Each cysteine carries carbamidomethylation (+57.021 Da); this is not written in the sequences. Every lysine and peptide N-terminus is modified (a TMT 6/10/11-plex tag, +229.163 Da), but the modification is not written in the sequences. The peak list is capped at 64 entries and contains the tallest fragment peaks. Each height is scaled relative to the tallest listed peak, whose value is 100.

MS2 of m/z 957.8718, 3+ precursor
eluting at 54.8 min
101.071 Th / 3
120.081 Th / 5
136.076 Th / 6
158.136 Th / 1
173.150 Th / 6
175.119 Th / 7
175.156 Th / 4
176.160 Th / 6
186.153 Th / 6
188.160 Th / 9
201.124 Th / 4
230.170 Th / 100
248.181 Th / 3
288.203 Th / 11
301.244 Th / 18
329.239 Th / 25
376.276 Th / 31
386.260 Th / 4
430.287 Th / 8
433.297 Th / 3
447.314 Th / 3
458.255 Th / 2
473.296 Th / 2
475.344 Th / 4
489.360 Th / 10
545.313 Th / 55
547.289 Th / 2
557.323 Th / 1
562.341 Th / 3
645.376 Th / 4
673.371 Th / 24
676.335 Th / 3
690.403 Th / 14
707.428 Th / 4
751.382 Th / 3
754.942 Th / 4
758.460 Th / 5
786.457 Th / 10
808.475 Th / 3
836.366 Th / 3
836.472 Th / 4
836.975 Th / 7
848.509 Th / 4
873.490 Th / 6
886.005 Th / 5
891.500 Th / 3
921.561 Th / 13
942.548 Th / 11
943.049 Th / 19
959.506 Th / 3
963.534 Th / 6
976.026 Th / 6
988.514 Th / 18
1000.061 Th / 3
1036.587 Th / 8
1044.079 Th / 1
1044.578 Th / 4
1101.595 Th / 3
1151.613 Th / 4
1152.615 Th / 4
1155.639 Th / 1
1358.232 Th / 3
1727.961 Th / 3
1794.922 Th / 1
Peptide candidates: {"VTDQISDIVYKDDLTW[+31.9898]LK": 0.90}
Elemental formula: C122[13C]12H214N25[15N]3O40; Bonds covered: 17 of 17; Protein match: Nebulin (Neb, A0A571BF58); Location: 5559-5576; Organism: Mus musculus
Marked peaks:
101.071,immonium Q
136.076,immonium Y
201.124,internal IS
230.170,intact tag
301.244,a1
329.239,b1
376.276,y1
430.287,b2
489.360,y2
545.313,b3
645.376,a4
673.371,b4
690.403,y3-NH3
707.428,y3
751.382,internal YKDD
754.942,y8++
758.460,a5
786.457,b5
808.475,y4
836.472,y9++
836.975,y9++ isotope
873.490,b6
886.005,y10++
921.561,y5
942.548,y11++
943.049,y11++ isotope
976.026,b13++
988.514,b7
1000.061,y12++
1036.587,y6
1101.595,b8
1151.613,y7
1152.615,y7 isotope
1155.639,y15-NH3++

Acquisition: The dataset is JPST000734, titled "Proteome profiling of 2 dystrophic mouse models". Sample species: Mus musculus. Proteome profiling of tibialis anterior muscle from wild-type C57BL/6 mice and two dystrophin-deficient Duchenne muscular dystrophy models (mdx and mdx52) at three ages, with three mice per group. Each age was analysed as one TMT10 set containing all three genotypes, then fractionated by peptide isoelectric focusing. Recorded for this sample: strain: C57BL/6 background; material: tibialis anterior muscle; health: mixed: healthy and Duchenne muscular dystrophy models; time: 80 weeks of age; multiplexed genotypes: wild type, mdx, mdx52 (3 mice each); fraction: IEF fraction 16. Proteins were digested with trypsin. The instrument was Q Exactive, and the fragmentation method was HCD.